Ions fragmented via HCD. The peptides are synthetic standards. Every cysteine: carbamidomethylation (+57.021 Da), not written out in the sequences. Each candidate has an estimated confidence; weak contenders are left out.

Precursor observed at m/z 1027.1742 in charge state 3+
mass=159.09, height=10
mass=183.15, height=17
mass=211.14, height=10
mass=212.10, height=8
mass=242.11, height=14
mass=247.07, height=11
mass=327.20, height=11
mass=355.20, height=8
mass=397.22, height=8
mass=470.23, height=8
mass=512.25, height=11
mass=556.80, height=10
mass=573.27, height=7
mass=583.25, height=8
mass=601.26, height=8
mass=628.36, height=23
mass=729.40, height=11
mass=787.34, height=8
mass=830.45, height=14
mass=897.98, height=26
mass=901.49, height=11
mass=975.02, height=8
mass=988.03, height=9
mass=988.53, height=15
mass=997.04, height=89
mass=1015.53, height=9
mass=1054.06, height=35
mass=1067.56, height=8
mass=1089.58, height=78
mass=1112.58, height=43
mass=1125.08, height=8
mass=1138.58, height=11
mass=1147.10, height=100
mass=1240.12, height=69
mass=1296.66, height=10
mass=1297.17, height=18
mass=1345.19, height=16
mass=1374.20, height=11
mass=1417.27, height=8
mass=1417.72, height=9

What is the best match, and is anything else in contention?
MDSGPLWDANPTPRGTLSAPNATTPWLGR
Confidence in the match: almost certain, 99%

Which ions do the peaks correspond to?
628.36 is y5, 729.40 is y6, 830.45 is y7, 901.49 is y8, 1015.53 is y9, 1112.58 is y10, 556.80 is y10(2+), 897.98 is y17(2+), 997.04 is y19(2+), 1054.06 is y20(2+), 1089.58 is y21(2+), 1147.10 is y22(2+), 1240.12 is y23(2+), 1296.66 is y24(2+), 1345.19 is y25(2+), 247.07 is b2, 601.26 is b6, 787.34 is b7, 988.03 is y19-H2O(2+), 988.53 is y19-NH3(2+), 1138.58 is y22-NH3(2+), 583.25 is b6-H2O, 573.27 is a6, 183.15 is internal-PL-CO, 211.14 is internal-PL, 212.10 is internal-NP, 242.11 is internal-SGP, 355.20 is internal-SGPL, 397.22 is internal-PLW, 512.25 is internal-PLWD, 159.09 is W immonium, 1297.17 is y24(2+) 13C

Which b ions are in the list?
b2, b6 and b7.

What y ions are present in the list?
y5, y6, y7, y8, y9, y10, y17, y19, y20, y21, y22, y23, y24 and y25.